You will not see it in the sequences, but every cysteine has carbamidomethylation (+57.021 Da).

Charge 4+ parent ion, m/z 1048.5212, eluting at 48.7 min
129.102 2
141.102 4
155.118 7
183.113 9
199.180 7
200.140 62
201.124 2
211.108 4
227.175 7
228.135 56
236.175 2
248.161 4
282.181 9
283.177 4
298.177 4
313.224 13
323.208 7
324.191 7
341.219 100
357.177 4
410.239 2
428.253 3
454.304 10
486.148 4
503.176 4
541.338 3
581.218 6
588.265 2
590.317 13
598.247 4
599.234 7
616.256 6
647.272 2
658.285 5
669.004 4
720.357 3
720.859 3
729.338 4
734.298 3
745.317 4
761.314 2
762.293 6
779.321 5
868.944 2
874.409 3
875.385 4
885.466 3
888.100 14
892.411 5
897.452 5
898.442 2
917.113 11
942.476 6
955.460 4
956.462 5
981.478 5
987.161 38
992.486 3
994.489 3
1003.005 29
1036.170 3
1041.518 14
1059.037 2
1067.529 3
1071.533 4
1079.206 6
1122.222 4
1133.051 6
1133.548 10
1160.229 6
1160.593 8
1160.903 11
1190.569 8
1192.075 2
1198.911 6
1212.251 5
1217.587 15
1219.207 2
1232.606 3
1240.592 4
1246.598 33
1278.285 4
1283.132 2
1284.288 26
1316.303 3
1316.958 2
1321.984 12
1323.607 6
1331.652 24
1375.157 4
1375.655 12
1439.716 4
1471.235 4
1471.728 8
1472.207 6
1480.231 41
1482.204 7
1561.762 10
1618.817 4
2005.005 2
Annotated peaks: 248.161 = y2, 590.317 = y6, 885.466 = y9, 942.476 = y10, 1071.533 = y11, 1439.716 = y14, 720.357 = y14++, 868.944 = y17++, 897.452 = y18++, 2005.005 = y20, 1003.005 = y20++, 669.004 = y20+++, 1067.529 = y21++, 1133.051 = y22++, 1190.569 = y23++, 1283.132 = y25++, 1331.652 = y26++, 888.100 = y26+++, 1375.157 = y27++, 917.113 = y27+++, 1480.231 = y29++, 987.161 = y29+++, 1561.762 = y30++, 1041.518 = y30+++, 1079.206 = y31+++, 1122.222 = y32+++, 1160.229 = y33+++, 1217.587 = y35+++, 1246.598 = y36+++, 1284.288 = y37+++, 1321.984 = y38+++, 228.135 = b2, 341.219 = b3, 454.304 = b4, 541.338 = b5, 956.462 = b9, 1232.606 = b11, 129.102 = y1-H2O, 994.489 = y20-NH3++, 1471.235 = y29-H2O++, 1471.728 = y29-NH3++, 211.108 = b2-NH3, 323.208 = b3-H2O, 324.191 = b3-NH3, 1133.548 = b21-H2O++, 200.140 = a2, 313.224 = a3, 183.113 = internal-LS-H2O, 199.180 = internal-LL-CO, 201.124 = internal-LS, 227.175 = internal-LL, 283.177 = internal-PGK, 298.177 = internal-PLS, 357.177 = internal-NEL, 658.285 = internal-PGKDME, 720.859 = y14++ isotope
Sequence: NLLLSGDNELYPLSPGKDMEPNGPSLPRDEGPPTPSSATK (confident)
PTMs: none
Elemental formula: C181H288N48O64S
Explained intensity: 78%
Bond coverage: 24 of 39
Measured neutral mass: 4190.056 Da

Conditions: In terms of species, the sample is from Homo sapiens. Enzyme: trypsin. Fragmentation by HCD.